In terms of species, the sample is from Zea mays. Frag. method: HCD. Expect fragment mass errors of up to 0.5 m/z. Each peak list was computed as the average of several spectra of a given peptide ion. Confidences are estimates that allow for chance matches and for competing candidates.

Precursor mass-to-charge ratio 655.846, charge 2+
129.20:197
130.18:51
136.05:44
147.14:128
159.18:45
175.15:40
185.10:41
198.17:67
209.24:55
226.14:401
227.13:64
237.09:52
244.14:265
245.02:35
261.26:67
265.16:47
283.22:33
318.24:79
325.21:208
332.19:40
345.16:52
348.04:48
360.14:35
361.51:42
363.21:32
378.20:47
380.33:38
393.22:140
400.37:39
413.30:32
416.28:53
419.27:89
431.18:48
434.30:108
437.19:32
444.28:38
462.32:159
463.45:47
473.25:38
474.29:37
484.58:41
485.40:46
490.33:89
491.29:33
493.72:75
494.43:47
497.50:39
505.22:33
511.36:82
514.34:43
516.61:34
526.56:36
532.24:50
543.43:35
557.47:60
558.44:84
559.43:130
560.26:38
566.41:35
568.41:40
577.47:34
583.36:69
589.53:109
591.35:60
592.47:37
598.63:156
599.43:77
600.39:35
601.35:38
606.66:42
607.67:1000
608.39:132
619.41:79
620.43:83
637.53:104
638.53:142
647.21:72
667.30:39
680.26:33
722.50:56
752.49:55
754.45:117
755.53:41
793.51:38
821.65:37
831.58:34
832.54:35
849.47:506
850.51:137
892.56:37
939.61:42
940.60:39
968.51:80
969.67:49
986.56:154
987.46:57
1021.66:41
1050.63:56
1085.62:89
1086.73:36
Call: PQVHPYVATGNK - 0.99
Mods: none
Share of listed intensity explained: 57%
Backbone bonds with an ion: 11 of 11
Residues whose order the peaks leave open: none
Labelled peaks: 147.14 y1 +K, 261.26 y2 +N, 318.24 y3 +G, 419.27 y4 +T, 490.33 y5 +A, 589.53 y6 +V, 752.49 y7 +Y, 849.47 y8 +P, 986.56 y9 +H, 1085.62 y10 +V, 607.67 y11++ +Q, 226.14 b2 +PQ, 325.21 b3 +V, 462.32 b4 +H, 559.43 b5 +P, 722.50 b6 +Y, 892.56 b8 +VA, 1050.63 b10 +TG, 129.20 y1-H2O, 244.14 y2-NH3, 473.25 y5-NH3, 968.51 y9-H2O, 444.28 b4-H2O, 198.17 a2, 434.30 a4, 793.51 a7, 136.05 Imm-Y, 463.45 b4 13C, 491.29 y5 13C, 560.26 b5 13C, 850.51 y8 13C, 969.67 y9-H2O 13C, 987.46 y9 13C, 1086.73 y10 13C